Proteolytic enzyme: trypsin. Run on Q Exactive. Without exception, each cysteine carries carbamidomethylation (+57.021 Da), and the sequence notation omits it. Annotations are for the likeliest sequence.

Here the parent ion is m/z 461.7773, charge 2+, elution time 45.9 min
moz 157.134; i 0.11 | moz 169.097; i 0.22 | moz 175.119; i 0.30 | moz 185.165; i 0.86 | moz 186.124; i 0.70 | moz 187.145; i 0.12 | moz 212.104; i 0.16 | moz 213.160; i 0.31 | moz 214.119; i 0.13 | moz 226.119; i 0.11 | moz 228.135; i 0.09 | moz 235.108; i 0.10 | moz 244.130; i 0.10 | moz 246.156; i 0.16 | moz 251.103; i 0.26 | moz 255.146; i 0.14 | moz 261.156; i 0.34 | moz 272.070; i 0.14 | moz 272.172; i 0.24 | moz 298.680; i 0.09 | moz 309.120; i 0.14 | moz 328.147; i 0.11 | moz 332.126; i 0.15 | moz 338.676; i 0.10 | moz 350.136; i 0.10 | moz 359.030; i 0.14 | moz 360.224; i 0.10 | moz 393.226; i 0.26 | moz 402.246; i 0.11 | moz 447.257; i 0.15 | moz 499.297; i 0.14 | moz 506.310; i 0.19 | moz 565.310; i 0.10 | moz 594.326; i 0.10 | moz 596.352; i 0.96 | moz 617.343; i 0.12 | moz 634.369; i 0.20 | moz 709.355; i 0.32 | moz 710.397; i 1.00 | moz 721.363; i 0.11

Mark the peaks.
* 710.397 = y6+
* 596.352 = y5+
* 185.165 = a2+
* 213.160 = b2+
* 175.119 = y1+
* 272.172 = y2+
* 212.104 = NP internal
* 499.297 = y4+
* 255.146 = y2-NH3+
* 298.680 = y5++
* 228.135 = IN internal

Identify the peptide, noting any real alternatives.
VINPNIPR, probability 99%

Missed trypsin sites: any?
None.

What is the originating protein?
Uncharacterized protein (THAPSDRAFT_22027, B8BWJ6, Thalassiosira pseudonana), residues 216 to 223.

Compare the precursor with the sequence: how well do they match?
Expected m/z 461.7771; deviation +0.5 ppm.

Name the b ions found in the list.
b2.